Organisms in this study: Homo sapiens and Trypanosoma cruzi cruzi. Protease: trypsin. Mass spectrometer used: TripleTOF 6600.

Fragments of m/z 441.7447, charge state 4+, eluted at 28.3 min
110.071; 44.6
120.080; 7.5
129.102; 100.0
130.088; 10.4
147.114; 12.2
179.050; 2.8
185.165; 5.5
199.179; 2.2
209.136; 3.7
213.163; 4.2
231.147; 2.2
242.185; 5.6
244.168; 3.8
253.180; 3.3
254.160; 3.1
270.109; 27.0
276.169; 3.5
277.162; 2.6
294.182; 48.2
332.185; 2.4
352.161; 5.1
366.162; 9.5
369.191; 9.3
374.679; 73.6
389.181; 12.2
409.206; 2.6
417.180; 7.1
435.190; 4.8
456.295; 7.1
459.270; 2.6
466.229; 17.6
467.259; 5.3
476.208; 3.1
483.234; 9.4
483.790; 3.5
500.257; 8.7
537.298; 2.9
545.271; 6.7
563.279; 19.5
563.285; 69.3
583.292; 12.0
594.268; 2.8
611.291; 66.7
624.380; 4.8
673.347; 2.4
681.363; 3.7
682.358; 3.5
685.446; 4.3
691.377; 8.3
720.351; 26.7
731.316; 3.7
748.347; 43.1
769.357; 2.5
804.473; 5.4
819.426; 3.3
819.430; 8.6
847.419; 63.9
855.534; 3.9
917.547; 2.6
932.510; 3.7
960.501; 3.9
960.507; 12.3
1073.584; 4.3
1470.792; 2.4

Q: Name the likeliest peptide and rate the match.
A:
- RPDNQHVILKPGDFK (very strong)

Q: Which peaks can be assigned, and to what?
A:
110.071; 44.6 [immonium H]
120.080; 7.5 [immonium F]
129.102; 100.0 [y1-H2O]
130.088; 10.4 [y1-NH3]
147.114; 12.2 [y1]
179.050; 2.8 [?]
185.165; 5.5 [?]
199.179; 2.2 [?]
209.136; 3.7 [?]
213.163; 4.2 [?]
231.147; 2.2 [?]
242.185; 5.6 [internal-LK]
244.168; 3.8 [?]
253.180; 3.3 [?]
254.160; 3.1 [b2]
270.109; 27.0 [internal-PGD]
276.169; 3.5 [y2-H2O]
277.162; 2.6 [?]
294.182; 48.2 [y2]
332.185; 2.4 [?]
352.161; 5.1 [b3-NH3]
366.162; 9.5 [b6-NH3(2+)]
369.191; 9.3 [b3]
374.679; 73.6 [b6(2+)]
389.181; 12.2 [?]
409.206; 2.6 [y3]
417.180; 7.1 [internal-PGDF]
435.190; 4.8 [?]
456.295; 7.1 [?]
459.270; 2.6 [y8(2+)]
466.229; 17.6 [y4]
467.259; 5.3 [?]
476.208; 3.1 [?]
483.234; 9.4 [b4]
483.790; 3.5 [?]
500.257; 8.7 [?]
537.298; 2.9 [b9(2+)]
545.271; 6.7 [y5-H2O]
563.279; 19.5 [?]
563.285; 69.3 [y5]
583.292; 12.0 [a5]
594.268; 2.8 [b5-NH3]
611.291; 66.7 [b5]
624.380; 4.8 [?]
673.347; 2.4 [?]
681.363; 3.7 [?]
682.358; 3.5 [?]
685.446; 4.3 [?]
691.377; 8.3 [y6]
720.351; 26.7 [a6]
731.316; 3.7 [b6-NH3]
748.347; 43.1 [b6]
769.357; 2.5 [?]
804.473; 5.4 [y7]
819.426; 3.3 [a7]
819.430; 8.6 [?]
847.419; 63.9 [b7]
855.534; 3.9 [?]
917.547; 2.6 [y8]
932.510; 3.7 [a8]
960.501; 3.9 [b8]
960.507; 12.3 [?]
1073.584; 4.3 [b9]
1470.792; 2.4 [b13]